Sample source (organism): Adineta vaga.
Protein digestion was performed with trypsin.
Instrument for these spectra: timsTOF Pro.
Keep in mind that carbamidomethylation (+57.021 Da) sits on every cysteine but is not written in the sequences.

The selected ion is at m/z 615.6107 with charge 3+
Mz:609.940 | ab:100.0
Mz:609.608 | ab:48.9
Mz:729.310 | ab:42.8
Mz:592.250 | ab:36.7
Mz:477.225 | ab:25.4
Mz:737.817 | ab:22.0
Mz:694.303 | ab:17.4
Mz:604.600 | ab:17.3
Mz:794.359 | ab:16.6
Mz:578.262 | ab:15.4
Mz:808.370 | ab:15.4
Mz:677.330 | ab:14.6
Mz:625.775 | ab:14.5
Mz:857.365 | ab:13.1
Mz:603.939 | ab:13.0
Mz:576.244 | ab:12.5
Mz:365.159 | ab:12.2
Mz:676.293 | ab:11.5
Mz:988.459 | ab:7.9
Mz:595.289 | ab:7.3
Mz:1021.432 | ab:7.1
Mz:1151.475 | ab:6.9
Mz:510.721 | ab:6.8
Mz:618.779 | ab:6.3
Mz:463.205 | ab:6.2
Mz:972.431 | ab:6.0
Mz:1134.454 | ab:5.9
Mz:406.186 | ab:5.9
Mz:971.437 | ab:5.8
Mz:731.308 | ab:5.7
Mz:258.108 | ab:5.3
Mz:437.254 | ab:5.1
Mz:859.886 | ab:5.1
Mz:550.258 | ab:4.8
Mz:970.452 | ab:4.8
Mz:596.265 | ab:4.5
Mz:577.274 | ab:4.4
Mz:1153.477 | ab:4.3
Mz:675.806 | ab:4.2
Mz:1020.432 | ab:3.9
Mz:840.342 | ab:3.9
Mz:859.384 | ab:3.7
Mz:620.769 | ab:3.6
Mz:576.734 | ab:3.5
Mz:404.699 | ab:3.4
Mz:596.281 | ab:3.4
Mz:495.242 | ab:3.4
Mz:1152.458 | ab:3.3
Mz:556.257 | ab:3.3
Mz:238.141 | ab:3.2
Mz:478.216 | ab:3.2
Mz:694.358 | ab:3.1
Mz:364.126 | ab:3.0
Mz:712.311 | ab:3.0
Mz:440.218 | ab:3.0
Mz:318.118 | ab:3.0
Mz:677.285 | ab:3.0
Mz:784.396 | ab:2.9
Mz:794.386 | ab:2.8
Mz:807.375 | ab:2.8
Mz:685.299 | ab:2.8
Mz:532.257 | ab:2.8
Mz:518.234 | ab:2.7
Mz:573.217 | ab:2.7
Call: QELSHVMYQHDAACR
ID confidence: 99%
Modifications: only the fixed ones
Formula: C76H117N25O25S2
Calculated monoisotopic mass: 1843.8094 Da
Order not shown by the fragments: Q1-E2, A13-R15
Identified fragments: 258.11 b2, 318.12 y2-17, 365.16 y6^2+, 406.19 y3, 437.25 internal-LSHV, 440.22 b4-18, 477.23 y4, 510.72 y8^2+, 576.24 y9^2+, 577.27 b5-18, 578.26 b5-17, 592.25 y5, 595.29 b5, 609.61 precursor-18^3+, 609.94 precursor-17^3+, 618.78 b10-17^2+, 625.78 y10^2+, 675.81 b11-18^2+, 676.29 b11-17^2+, 677.33 b6-17, 685.30 y11-18^2+, 694.30 y11^2+, 694.36 b6, 729.31 y6, 737.82 y12^2+, 794.36 y13^2+, 807.38 b7-18, 808.37 b7-17, 840.34 y7-17, 857.37 y7, 970.45 b8-18, 971.44 b8-17, 988.46 b8, 1020.43 y8, 1134.45 y9-17, 1151.48 y9